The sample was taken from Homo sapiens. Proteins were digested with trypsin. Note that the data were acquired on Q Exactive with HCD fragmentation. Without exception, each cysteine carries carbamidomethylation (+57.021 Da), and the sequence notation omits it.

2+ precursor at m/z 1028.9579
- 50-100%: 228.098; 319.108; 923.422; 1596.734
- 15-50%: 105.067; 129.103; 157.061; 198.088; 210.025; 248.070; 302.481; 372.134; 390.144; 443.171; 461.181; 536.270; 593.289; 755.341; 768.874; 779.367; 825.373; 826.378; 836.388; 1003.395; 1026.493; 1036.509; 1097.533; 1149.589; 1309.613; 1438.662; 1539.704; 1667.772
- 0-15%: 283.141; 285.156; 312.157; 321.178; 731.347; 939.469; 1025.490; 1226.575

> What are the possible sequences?
SCAAAGTECLISGWGNTKSS
Estimated confidence: high

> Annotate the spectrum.
248.070 = b2; 319.108 = b3; 321.178 = y3; 372.134 = b4-H2O; 390.144 = b4; 443.171 = b5-H2O; 461.181 = b5; 536.270 = y5; 593.289 = y6; 779.367 = y7; 836.388 = y8; 923.422 = y9; 1003.395 = b10-H2O; 1036.509 = y10; 1149.589 = y11; 1309.613 = y12; 1438.662 = y13; 1539.704 = y14; 1596.734 = y15; 1667.772 = y16